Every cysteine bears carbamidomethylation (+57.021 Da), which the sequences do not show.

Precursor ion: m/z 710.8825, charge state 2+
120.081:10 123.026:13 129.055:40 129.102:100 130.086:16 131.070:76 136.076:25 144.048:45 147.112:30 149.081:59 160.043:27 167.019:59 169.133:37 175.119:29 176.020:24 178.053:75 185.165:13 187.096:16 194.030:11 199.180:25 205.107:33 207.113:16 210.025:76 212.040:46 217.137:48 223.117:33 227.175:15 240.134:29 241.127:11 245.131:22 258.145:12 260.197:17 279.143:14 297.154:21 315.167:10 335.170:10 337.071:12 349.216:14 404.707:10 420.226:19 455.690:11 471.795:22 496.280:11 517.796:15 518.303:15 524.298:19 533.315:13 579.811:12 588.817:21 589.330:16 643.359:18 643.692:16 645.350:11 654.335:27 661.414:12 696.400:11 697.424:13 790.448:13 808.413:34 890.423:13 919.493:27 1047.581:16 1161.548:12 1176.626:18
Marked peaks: 129.102 y1-H2O+, 217.137 a2+, 147.112 y1+, 654.335 y10++, 919.493 y7+, 245.131 b2+, 588.817 y9++, 524.298 y8++, 420.226 y3+, 1176.626 y9+, 260.197 y2+, 1047.581 y8+, 130.086 y1-NH3+, 533.315 y4+, 790.448 y6+, 1161.548 b9+, 579.811 y9-H2O++, 661.414 y5+
Best match: LMEKEEKLCIK (confident, 99%)
PTMs: only the fixed ones
Error: +2.7 ppm
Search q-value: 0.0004
Organism: Mus musculus
Order not fixed by the main ion series: none

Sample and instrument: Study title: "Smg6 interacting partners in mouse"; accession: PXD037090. The sample was sourced from Mus musculus. Experimental condition: material: testis lysate; treatment: immunoprecipitation with anti-SMG7. Digestion enzyme: trypsin. Setup: LTQ Orbitrap Elite, HCD.